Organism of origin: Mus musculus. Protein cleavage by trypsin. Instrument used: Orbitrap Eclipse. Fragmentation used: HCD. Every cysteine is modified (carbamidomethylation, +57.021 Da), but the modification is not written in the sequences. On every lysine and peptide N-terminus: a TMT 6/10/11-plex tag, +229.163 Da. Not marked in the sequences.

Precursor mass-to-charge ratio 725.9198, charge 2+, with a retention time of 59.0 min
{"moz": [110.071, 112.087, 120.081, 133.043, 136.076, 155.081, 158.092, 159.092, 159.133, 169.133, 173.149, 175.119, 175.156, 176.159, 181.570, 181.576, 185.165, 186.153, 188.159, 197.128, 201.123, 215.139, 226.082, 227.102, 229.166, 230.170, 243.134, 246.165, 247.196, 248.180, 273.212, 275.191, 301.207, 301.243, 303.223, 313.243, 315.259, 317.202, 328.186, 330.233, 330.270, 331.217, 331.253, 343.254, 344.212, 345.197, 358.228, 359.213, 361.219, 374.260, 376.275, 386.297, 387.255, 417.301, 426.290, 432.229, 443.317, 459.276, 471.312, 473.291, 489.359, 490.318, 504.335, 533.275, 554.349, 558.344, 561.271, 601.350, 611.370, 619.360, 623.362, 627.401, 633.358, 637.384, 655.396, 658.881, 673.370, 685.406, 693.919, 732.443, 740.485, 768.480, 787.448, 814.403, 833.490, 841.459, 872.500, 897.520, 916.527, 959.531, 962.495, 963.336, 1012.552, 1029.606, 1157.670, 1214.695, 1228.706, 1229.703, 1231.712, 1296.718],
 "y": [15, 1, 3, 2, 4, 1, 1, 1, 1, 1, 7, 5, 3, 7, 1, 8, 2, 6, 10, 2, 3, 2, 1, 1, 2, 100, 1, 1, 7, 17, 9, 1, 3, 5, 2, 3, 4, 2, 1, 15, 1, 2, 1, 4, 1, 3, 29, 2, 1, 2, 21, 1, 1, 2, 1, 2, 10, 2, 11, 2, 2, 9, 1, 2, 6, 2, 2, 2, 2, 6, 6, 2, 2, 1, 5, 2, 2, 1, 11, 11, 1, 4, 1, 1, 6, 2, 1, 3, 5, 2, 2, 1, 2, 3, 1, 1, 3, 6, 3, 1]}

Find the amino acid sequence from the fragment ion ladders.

Precursor m/z 725.9198, charge 2+, neutral mass 1449.825 Da.

Beginning at water plus a proton (19.018), read the y ions from the C-terminus:
y1 376.275: +357.257 = K(+229.16)
y2 490.318: +114.043 = N
y3 619.360: +129.042 = E
y4 732.443: +113.083 = L/I
y5 833.490: +101.047 = T
Intact peptide (MH+) less the final y ion: 617.34 = an unread stretch

b series read N-terminus first; origin at a proton (1.007):
b1 358.228: +357.221 = Q with the terminal +229.16
b2 471.312: +113.084 = L/I

b 471.312 plus y 833.490 differs from the neutral mass plus two protons by 147.04 = M(+15.99)

Spectrum assigned to QLM[+15.9949]TLENK (calc. 1449.827 Da). Caveat: nothing in these steps tells L from I.

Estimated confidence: 0.99
Peaks accounted for: 230.17 (tag ion); 330.23 (a1); 358.23 (b1); 376.28 (y1); 443.32 (a2); 471.31 (b2); 473.29 (y2-NH3); 490.32 (y2); 554.35 (b3-CH4SO); 601.35 (y3-H2O); 619.36 (y3); 655.40 (b4-CH4SO); 693.92 (parent-CH4SO++); 732.44 (y4); 768.48 (b5-CH4SO); 833.49 (y5); 897.52 (b6-CH4SO); 916.53 (y6-CH4SO); 1029.61 (y7-CH4SO)